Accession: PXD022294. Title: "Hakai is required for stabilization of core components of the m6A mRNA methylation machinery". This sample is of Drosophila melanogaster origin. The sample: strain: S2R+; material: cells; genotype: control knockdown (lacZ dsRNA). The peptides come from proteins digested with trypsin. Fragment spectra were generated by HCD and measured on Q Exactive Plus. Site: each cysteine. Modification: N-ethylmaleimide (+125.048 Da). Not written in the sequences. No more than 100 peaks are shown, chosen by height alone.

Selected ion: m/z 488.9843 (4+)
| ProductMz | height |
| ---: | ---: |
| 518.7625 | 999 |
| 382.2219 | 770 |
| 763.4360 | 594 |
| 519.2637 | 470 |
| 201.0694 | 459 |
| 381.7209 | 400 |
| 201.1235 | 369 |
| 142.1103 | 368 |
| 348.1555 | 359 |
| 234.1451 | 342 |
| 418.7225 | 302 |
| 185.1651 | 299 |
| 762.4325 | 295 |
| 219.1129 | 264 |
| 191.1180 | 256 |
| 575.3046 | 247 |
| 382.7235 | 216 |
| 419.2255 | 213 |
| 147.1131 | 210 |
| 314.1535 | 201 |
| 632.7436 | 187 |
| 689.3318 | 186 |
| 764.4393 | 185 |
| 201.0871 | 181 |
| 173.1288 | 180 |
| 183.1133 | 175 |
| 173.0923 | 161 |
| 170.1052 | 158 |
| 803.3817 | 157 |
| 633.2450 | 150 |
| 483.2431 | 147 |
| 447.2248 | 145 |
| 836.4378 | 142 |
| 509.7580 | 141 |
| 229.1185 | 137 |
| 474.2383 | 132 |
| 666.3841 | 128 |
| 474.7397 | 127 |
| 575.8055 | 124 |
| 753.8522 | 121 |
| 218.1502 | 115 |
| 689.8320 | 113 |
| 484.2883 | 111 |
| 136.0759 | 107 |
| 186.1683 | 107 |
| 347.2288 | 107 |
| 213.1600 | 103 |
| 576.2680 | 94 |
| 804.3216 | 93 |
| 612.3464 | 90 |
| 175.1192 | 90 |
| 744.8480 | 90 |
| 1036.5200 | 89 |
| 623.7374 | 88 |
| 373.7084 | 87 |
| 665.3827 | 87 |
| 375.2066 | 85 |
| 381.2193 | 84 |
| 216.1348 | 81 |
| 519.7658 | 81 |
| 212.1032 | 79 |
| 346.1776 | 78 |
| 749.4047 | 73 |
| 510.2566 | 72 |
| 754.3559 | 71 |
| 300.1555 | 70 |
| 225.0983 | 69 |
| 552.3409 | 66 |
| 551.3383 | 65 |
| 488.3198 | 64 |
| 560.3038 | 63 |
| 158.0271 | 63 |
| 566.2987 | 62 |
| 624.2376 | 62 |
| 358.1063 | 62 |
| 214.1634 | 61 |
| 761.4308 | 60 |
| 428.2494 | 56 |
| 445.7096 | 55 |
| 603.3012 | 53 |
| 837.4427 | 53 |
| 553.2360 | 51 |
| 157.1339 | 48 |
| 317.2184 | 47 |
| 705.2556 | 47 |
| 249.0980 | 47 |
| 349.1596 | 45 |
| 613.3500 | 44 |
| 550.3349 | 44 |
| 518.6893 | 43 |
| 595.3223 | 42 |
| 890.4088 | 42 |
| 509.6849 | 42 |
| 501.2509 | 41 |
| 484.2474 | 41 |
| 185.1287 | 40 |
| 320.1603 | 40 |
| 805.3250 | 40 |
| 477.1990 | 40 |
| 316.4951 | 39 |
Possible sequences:
  FAEVECLAESHQHLSK | high, 99%
Bond coverage: 14 of 15
Assigned peaks:
ion	m/z
y1	147.1131
int. LA-CO	157.1339
int. AE-CO	173.0923
int. LS-CO	173.1288
int. LS-H2O	183.1133
int. LA	185.1287
a2	191.1180
int. AE	201.0871
int. LS	201.1235
y2-H2O	216.1348
b2	219.1129
int. SH	225.0983
int. EV	229.1185
y2	234.1451
int. AEV	300.1555
a3	320.1603
y9³⁺	346.1776
y3	347.2288
b3	348.1555
b3 M+1	349.1596
int. EC	358.1063
y6²⁺	375.2066
y7²⁺	418.7225
y7²⁺ M+1	419.2255
b4	447.2248
y8-H2O²⁺	474.2383
y8-H2O²⁺ M+1	474.7397
y8²⁺	483.2431
y4	484.2883
y9-H2O²⁺	509.7580
y9-H2O²⁺ M+1	510.2566
y9²⁺	518.7625
y9²⁺ M+1	519.2637
y9²⁺ M+2	519.7658
y10-H2O²⁺	566.2987
y10²⁺	575.3046
y10²⁺ M+1	575.8055
b5	576.2680
y5-NH3	595.3223
y5	612.3464
y5 M+1	613.3500
y11²⁺	689.3318
y11²⁺ M+1	689.8320
y12-H2O²⁺	744.8480
y6	749.4047
y12²⁺	753.8522
y12²⁺ M+1	754.3559
y13²⁺	803.3817
b6	804.3216
b6 M+1	805.3250
y7	836.4378
y7 M+1	837.4427
y9	1036.5200